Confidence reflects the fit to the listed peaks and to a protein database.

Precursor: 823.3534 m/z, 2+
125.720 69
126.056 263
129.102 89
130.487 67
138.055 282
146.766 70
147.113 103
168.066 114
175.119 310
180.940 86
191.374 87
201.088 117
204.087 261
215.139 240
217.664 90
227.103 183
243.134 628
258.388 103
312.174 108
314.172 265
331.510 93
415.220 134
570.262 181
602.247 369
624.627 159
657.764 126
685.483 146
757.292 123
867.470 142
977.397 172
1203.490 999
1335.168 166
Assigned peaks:
- y1 +R, 175.119
- y2 +H, 312.174
- y4 +EE, 570.262
- y7 +YDE, 977.397
- y9 +PE, 1203.490
- y9^2, 602.247
- b2 +LE, 243.134
- b3 +A, 314.172
- y10-H2O^2, 657.764
- a2, 215.139
- int(EA), 201.088
- int(EP), 227.103
Peptide call: LEAEPEYDEEEHR [very high]
Formula: C69H100N18O29 | Intensity explained: 58% | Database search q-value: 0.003 | Neutral mass: 1644.692 Da | Peptide ends: one end was not made by the enzyme

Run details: The digestion used trypsin. MS/MS fragmentation: HCD.